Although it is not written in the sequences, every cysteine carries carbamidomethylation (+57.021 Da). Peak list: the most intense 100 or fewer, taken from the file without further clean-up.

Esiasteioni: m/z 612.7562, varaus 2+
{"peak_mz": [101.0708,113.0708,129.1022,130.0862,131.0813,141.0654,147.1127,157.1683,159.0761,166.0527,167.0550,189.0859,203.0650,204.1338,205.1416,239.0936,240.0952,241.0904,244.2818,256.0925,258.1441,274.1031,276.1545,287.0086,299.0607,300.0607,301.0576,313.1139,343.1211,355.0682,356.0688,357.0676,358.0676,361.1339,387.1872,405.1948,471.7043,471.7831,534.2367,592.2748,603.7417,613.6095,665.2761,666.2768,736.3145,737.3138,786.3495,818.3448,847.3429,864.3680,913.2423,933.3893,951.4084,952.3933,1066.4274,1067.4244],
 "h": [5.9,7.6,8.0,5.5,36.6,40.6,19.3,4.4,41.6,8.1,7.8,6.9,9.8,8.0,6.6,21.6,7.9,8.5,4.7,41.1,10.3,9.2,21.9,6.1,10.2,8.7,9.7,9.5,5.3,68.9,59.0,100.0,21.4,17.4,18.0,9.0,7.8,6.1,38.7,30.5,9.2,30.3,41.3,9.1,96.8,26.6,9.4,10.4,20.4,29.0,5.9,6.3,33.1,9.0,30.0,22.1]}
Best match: GTDSQAMEEEK
Posterior probability: 99%
Bonds covered: 9 of 10
Order taken from the database: G1-T2
Marked peaks: 147.11 -> y1, 276.15 -> y2, 405.19 -> y3, 534.24 -> y4, 665.28 -> y5, 736.31 -> y6, 864.37 -> y7, 951.41 -> y8, 1066.43 -> y9, 159.08 -> b2, 274.10 -> b3, 361.13 -> b4, 129.10 -> y1-H2O, 130.09 -> y1-NH3, 258.14 -> y2-H2O, 387.19 -> y3-H2O, 847.34 -> y7-NH3, 933.39 -> y8-H2O, 141.07 -> b2-H2O, 256.09 -> b3-H2O, 343.12 -> b4-H2O, 131.08 -> a2, 603.74 -> precursor-H2O^2, 203.07 -> int DS, 101.07 -> imm Q, 666.28 -> y5 13C, 737.31 -> y6 13C, 1067.42 -> y9 13C

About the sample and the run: Source organism: Homo sapiens. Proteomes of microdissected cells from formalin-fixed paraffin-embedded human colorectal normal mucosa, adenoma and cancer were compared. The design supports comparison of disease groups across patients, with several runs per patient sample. The sample: material: colorectal tissue, microdissected cells (FFPE); clinical group: normal mucosa. Cleaved with trypsin. The technique used to fragment the peptides was HCD.